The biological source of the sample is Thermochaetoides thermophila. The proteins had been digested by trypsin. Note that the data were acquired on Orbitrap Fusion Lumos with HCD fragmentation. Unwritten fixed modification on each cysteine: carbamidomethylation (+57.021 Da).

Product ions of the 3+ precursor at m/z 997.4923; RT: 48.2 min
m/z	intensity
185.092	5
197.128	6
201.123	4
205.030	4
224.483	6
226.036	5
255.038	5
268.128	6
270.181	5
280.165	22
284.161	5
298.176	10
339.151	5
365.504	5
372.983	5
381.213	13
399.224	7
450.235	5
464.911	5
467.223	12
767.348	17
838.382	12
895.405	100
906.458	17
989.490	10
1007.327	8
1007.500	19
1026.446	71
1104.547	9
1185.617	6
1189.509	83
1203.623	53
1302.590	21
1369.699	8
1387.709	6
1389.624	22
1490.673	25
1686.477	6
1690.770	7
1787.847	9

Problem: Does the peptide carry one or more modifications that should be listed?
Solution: The answer is no.

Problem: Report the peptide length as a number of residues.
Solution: 26 residues long.

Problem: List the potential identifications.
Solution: VKTYADEVTPVPSITSLYMGANWYER
Confidence in the match: 99%

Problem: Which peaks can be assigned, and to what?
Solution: 467.223 y3 | 767.348 y5 | 838.382 y6 | 895.405 y7 | 1026.446 y8 | 1189.509 y9 | 1302.590 y10 | 1389.624 y11 | 1490.673 y12 | 1787.847 y15 | 906.458 b8 | 1007.500 b9 | 1104.547 b10 | 1203.623 b11 | 1387.709 b13 | 989.490 b9-H2O | 1185.617 b11-H2O | 1369.699 b13-H2O | 185.092 internal PS | 197.128 internal PV | 201.123 internal VT | 280.165 internal VTP-H2O | 284.161 internal VPS | 298.176 internal VTP | 381.213 internal PVPS | 399.224 internal PSIT

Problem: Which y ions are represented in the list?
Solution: y3, y5, y6, y7, y8, y9, y10, y11, y12 and y15.

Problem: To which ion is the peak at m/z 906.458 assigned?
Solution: m/z 906.458 = b8; the first 8 residues (VKTYADEV), charge 1+.